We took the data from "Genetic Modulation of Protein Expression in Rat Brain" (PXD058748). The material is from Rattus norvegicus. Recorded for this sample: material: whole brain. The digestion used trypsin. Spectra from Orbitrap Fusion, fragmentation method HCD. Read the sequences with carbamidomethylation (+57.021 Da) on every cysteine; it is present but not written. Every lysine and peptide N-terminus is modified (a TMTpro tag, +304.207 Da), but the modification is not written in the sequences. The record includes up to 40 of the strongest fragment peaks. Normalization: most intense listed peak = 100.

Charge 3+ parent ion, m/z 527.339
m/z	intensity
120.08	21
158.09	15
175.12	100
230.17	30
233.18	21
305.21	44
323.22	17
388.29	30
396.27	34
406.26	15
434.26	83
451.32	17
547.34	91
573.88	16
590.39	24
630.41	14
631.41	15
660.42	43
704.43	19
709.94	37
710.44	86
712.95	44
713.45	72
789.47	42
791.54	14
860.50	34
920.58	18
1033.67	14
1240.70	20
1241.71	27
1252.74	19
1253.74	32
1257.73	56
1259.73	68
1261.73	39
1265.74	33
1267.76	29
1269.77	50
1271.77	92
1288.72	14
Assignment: ELLEVIQK
Confidence in the match: 0.65
Lower-ranked matches: EILQDLIK (0.20); none of these (0.15)
Annotated peaks for the first candidate:
mz,ion
547.34,b2
434.26,b1
305.21,tag ion
660.42,b3
789.47,b4
396.27,y4++
920.58,y5
451.32,y1
573.88,y7++
406.26,a1
1033.67,y6
791.54,y4